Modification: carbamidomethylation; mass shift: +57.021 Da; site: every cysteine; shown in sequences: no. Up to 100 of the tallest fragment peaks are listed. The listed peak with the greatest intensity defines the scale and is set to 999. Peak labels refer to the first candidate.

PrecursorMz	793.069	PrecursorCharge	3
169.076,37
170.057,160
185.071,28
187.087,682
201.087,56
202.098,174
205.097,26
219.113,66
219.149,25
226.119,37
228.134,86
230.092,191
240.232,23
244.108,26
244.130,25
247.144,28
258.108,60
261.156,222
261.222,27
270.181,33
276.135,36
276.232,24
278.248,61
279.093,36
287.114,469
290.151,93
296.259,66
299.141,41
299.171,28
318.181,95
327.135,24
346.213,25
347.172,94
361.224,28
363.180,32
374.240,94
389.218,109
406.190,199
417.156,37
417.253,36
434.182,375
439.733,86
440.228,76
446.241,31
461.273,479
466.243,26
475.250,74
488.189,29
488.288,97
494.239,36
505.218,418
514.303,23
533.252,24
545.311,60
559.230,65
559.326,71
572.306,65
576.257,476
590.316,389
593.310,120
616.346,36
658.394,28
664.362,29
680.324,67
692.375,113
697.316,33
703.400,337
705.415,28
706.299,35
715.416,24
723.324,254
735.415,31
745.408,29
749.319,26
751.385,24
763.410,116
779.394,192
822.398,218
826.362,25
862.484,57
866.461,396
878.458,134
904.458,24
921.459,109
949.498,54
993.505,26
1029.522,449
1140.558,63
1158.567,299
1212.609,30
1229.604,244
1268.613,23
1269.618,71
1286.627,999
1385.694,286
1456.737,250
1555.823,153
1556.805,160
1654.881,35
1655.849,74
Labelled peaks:
int(AE) 201.087
a1 202.098
int(GF) 205.097
int(FA) 219.113
int(FV-CO) 219.149
int(LN) 228.134
b1 230.092
y2-NH3 244.130
int(FV) 247.144
int(GAE) 258.108
y2 261.156
int(VVA) 270.181
int(GFA) 276.135
b2 287.114
int(FAA) 290.151
int(YY-CO) 299.141
int(AVGA) 299.171
int(AFV) 318.181
int(YY) 327.135
int(FVV) 346.213
int(GFAA) 347.172
y3 374.240
int(AAFV) 389.218
a3 406.190
int(AFVV) 417.253
b3 434.182
y4 461.273
b4 505.218
y5-H2O 572.306
b5 576.257
y5 590.316
y6 703.400
b6 723.324
b7 822.398
y7 866.461
b8 921.459
y8 1029.522
y9-H2O 1140.558
y9 1158.567
y10 1229.604
y11-H2O 1268.613
y11 1286.627
y12 1385.694
y13 1456.737
y15 1654.881
Proposed peptide: (+43.01)-WGFAAFVVAVGAEYYLESLNK
Est. probability: 0.99
Other candidates: none
Monoisotopic mass: 2376.1790 Da | Explained intensity: 69% | Bond coverage: 19 of 20 | Stretches of unproven order: N20-K21

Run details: Organism(s): Homo sapiens. Sample conditions: strain: U2OS; treatment: hydroxyurea; time: 24 h; extract: His10-SUMO-2 conjugate purification (denaturing). Digestion protease: trypsin. The spectra were recorded with HCD fragmentation.